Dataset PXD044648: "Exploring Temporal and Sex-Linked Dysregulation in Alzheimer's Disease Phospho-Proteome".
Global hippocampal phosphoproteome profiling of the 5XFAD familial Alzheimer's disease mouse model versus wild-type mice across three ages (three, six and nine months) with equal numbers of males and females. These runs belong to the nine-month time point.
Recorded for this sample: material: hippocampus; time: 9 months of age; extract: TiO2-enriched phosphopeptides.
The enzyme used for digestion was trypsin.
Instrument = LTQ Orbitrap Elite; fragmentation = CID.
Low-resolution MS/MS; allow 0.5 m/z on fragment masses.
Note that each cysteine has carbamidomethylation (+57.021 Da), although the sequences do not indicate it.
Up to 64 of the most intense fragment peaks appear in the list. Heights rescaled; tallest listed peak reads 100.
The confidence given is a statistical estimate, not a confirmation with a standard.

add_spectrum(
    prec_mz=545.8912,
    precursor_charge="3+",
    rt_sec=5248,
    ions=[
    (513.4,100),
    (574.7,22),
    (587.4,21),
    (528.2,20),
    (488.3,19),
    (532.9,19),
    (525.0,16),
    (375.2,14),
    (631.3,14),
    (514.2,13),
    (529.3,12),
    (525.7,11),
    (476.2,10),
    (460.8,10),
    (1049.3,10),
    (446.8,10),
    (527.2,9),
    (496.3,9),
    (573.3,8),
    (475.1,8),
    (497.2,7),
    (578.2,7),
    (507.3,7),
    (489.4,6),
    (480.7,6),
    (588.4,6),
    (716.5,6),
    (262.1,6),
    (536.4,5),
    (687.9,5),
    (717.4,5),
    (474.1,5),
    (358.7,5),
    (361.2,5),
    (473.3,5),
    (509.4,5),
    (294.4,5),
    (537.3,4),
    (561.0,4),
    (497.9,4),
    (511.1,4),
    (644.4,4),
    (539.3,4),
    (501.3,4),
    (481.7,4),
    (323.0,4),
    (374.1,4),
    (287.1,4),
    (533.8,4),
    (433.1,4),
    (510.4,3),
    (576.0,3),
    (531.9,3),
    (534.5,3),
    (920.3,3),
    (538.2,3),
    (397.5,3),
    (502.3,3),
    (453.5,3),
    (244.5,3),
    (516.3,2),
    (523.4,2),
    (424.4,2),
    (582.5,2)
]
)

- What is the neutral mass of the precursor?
  Evaluating 3 × (m/z − 1.00728) gives 1634.652 Da.

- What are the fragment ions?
  262.1 is y2; 375.2 is y3; 488.3 is y4; 587.4 is y5; 716.5 is y6; 358.7 is y6 2+; 920.3 is b7; 460.8 is b7 2+; 1049.3 is b8; 525.0 is b8 2+; 574.7 is b9 2+; 631.3 is b10 2+; 578.2 is b5-H3PO4; 476.2 is b8-H3PO4 2+; 513.4 is prec-H3PO4 3+; 489.4 is y4 iso1; 588.4 is y5 iso1

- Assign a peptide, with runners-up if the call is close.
  DS[+79.9663]PES[+79.9663]PFEVIIDK [confident, 99%]

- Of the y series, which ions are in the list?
  y2, y3, y4, y5 and y6.